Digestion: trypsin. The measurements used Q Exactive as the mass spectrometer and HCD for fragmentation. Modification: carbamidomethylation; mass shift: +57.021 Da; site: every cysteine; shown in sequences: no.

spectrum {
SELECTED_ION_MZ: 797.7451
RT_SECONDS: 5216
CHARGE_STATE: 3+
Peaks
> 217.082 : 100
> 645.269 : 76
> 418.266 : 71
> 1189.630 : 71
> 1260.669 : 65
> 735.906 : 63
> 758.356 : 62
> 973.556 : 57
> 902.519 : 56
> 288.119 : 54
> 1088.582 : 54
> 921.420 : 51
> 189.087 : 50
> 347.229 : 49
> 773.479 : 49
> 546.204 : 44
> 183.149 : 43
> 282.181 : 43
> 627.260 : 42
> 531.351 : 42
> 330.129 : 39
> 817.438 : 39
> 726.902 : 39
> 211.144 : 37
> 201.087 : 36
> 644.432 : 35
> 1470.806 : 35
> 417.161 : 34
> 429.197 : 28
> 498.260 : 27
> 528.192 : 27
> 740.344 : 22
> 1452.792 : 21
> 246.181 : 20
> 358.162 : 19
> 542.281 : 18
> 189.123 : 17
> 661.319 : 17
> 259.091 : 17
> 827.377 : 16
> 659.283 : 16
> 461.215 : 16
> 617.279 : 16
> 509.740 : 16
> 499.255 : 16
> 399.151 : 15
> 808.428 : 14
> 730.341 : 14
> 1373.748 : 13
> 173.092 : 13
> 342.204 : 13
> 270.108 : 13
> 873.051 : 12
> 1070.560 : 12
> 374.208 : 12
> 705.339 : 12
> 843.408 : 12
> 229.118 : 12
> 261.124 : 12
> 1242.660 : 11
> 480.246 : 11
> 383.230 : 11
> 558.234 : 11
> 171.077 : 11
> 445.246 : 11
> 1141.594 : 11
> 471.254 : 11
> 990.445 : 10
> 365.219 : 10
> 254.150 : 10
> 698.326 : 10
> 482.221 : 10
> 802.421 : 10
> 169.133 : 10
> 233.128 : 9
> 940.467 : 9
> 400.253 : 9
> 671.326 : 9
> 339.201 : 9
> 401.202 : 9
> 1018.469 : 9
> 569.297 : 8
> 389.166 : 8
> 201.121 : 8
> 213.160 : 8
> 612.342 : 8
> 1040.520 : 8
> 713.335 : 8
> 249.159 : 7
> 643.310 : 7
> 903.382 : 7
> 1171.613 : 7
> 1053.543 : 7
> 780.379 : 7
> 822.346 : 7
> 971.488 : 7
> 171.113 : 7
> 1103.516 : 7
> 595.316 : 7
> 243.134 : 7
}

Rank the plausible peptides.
{"SEAEEVIYPLATDAEELIATVK": "99%"}

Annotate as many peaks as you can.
[(173.09, "int(AT)"), (183.15, "int(PL-CO)"), (189.09, "a2"), (201.09, "int(EA)"), (201.12, "y4-NH3^2"), (211.14, "int(PL)"), (213.16, "int(VI)"), (217.08, "b2"), (229.12, "int(EV)"), (233.13, "int(YP-CO)"), (243.13, "int(EL)"), (246.18, "y2"), (259.09, "int(EE)"), (261.12, "int(YP)"), (270.11, "b3-H2O"), (282.18, "int(PLA)"), (288.12, "b3"), (330.13, "int(EAE)"), (342.20, "int(EVI)"), (347.23, "y3"), (358.16, "int(EEV)"), (374.21, "int(IYP)"), (383.23, "int(PLAT)"), (389.17, "a4"), (399.15, "b4-H2O"), (400.25, "y4-H2O"), (401.20, "int(LATD)"), (417.16, "b4"), (418.27, "y4"), (429.20, "int(AEEV)"), (445.25, "int(YPLA)"), (528.19, "b5-H2O"), (531.35, "y5"), (546.20, "b5"), (569.30, "int(PLATDA)"), (595.32, "y11^2"), (617.28, "a6"), (627.26, "b6-H2O"), (644.43, "y6"), (645.27, "b6"), (726.90, "y14-H2O^2"), (735.91, "y14^2"), (740.34, "b7-H2O"), (758.36, "b7"), (773.48, "y7"), (808.43, "y15-H2O^2"), (817.44, "y15^2"), (902.52, "y8"), (921.42, "b8"), (973.56, "y9"), (1018.47, "b9"), (1088.58, "y10"), (1171.61, "y11-H2O"), (1189.63, "y11"), (1242.66, "y12-H2O"), (1260.67, "y12"), (1373.75, "y13"), (1452.79, "y14-H2O"), (1470.81, "y14")]

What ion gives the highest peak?
Assignment for m/z 217.082: b2, i.e. the first 2 residues (SE), charge 1+.